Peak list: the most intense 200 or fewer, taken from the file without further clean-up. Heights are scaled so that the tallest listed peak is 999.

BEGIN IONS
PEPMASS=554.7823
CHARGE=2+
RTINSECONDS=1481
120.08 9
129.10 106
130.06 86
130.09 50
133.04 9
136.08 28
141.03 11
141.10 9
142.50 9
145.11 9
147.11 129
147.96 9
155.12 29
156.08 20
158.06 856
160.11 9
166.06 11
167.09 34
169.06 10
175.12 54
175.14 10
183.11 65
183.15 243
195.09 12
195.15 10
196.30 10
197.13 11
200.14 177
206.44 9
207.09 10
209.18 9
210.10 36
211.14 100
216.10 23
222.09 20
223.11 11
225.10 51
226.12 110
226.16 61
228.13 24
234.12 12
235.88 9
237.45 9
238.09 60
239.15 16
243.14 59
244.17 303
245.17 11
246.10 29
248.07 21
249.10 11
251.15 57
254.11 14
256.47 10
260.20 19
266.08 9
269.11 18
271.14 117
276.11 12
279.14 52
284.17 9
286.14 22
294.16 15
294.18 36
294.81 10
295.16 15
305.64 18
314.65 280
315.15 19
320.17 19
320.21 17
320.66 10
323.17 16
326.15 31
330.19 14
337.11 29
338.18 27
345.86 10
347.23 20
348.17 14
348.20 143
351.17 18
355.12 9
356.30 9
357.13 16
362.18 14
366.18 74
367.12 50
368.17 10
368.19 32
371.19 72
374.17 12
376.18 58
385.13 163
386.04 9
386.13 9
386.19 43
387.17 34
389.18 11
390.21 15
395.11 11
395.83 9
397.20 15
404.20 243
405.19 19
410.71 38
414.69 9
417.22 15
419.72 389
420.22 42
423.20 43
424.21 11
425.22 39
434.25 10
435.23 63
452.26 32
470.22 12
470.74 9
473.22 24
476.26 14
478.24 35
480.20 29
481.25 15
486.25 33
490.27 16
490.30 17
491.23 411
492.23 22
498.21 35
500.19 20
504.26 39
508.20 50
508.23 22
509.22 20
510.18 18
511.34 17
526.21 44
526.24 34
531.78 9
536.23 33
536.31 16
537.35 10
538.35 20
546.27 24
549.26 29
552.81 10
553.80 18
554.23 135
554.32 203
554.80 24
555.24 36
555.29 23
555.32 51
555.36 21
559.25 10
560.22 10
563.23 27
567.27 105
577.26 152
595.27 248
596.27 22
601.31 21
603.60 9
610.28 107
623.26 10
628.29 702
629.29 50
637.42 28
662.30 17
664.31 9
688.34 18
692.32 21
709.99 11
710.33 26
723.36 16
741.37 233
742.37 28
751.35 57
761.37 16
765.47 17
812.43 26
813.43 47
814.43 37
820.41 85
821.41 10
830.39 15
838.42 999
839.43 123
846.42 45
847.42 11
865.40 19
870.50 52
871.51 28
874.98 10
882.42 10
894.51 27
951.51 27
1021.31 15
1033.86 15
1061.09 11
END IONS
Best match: [+43.0058]-NIPIHSC[+57.0215]PK [confident]
Mods: carbamylation on the N-terminus and carbamidomethylation on C7; Formula: C47H77N15O14S; Monoisotopic mass: 1107.5495 Da; Intensity explained: 66%; Source protein: Optineurin (OPTN, Q96CV9); Order not shown by the fragments: none
Peak annotations: y1 +K = 147.11 | y2 +P = 244.17 | y3 +C[+57.0215] = 404.20 | y4 +S = 491.23 | y5 +H = 628.29 | y5^2 = 314.65 | y6 +I = 741.37 | y6^2 = 371.19 | y7 +P = 838.42 | y7^2 = 419.72 | y8 +I = 951.51 | y8^2 = 476.26 | b1 +[+43.0058]-N = 158.06 | b2 +I = 271.14 | b3 +P = 368.19 | b7 = 865.40 | y1-H2O = 129.10 | y1-NH3 = 130.09 | y2-H2O = 226.16 | y3-H2O = 386.19 | y3-NH3 = 387.17 | y4-H2O = 473.22 | y5-H2O = 610.28 | y5-H2O^2 = 305.64 | y6-H2O = 723.36 | y6-H2O^2 = 362.18 | y7-H2O = 820.41 | y7-H2O^2 = 410.71 | b2-NH3 = 254.11 | b3-NH3 = 351.17 | b5-NH3 = 601.31 | b6-NH3 = 688.34 | a1 = 130.06 | a2 = 243.14 | precursor-NH3^2 = 546.27 | int IP-CO = 183.15 | int HS-H2O = 207.09 | int IP = 211.14 | int HS = 225.10 | int SC[+57.0215] = 248.07 | int IH = 251.15 | int IHS-H2O = 320.17 | int IHS = 338.18 | int PIH = 348.20 | int HSC[+57.0215]-H2O = 367.12 | int HSC[+57.0215] = 385.13 | int PIHS = 435.23 | int IHSC[+57.0215] = 498.21 | int PIHSC[+57.0215] = 595.27 | int PIHSC[+57.0215]P = 692.32 | C(cam) immonium = 133.04 | y2 isotope = 245.17 | y5^2 isotope = 315.15 | int HSC[+57.0215] isotope = 386.13 | y7^2 isotope = 420.22 | y4 isotope = 492.23 | int PIHSC[+57.0215] isotope = 596.27 | y5 isotope = 629.29 | y6 isotope = 742.37 | y7-H2O isotope = 821.41 | y7 isotope = 839.43

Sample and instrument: The sample under study is from Homo sapiens. Sample details: clinical group: histologically normal; time: adult; material: CD4+ T cells; extract: basic reversed-phase peptide fractionation; method: basic reversed-phase fractionation, LTQ Orbitrap Elite; fraction: 16. Proteolytic enzyme: trypsin. Peptide fragmentation: HCD.